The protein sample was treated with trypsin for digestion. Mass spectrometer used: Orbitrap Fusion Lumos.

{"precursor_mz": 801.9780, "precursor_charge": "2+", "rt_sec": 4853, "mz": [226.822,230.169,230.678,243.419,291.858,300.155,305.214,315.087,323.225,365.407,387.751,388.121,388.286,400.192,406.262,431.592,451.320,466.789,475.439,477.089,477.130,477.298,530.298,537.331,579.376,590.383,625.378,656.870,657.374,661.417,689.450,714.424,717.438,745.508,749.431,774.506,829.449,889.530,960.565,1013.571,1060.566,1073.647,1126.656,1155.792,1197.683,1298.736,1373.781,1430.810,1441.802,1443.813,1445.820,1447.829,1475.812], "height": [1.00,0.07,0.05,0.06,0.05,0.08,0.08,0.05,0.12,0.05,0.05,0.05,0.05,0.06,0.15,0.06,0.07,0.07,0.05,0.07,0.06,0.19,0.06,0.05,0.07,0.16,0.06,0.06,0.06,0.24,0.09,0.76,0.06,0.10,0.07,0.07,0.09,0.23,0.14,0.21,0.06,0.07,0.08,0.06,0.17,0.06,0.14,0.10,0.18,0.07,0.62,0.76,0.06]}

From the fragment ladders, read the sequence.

The 2+ precursor ion, m/z 801.9780, has neutral mass 1601.941 Da.

y ladder, starting at 19.018 for water plus a proton, read from the C-terminus:
y ion 530.298: +511.280 = residues left unassigned
y ion 714.424: +184.126 = a gap that may be A + L/I (this step gives no order)
y ion 829.449: +115.025 = D
y ion 1013.571: +184.122 = a gap that may be A + L/I (this step gives no order)
y ion 1126.656: +113.085 = L/I
y ion 1197.683: +71.027 = A
Beyond the last y ion, up to the whole peptide (MH+): 405.27 = T with the terminal +304.21

b ions read from the N-terminal end; the starting point is a proton (1.007):
b1 406.262: +405.255 = T with the terminal +304.21
b2 477.298: +71.036 = A
b3 590.383: +113.085 = L/I
b4 661.417: +71.034 = A
b5 774.506: +113.089 = L/I
b6 889.530: +115.024 = D
b7 960.565: +71.035 = A
b8 1073.647: +113.082 = L/I
The whole peptide (MH+ - H2O) lies 511.29 above the last b ion, matching residues left unassigned

These steps get as far as (+304.21)-TALALDAL(511.280 Da), leaving the gaps open. Mass does not tell L from I, so L stands for either.

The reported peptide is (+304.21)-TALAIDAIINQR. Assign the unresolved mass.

Gap 511.280 -> INQR (511.287)
Calculated mass 1601.943 Da; observed 1601.941 Da.

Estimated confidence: very high
Identified fragments: 300.16 = int AID, 305.21 = intact tag, 400.19 = y3-NH3, 406.26 = b1, 477.30 = b2, 530.30 = y4, 590.38 = b3, 661.42 = b4, 714.42 = y6, 774.51 = b5, 829.45 = y7, 889.53 = b6, 960.57 = b7, 1013.57 = y9, 1073.65 = b8, 1126.66 = y10, 1197.68 = y11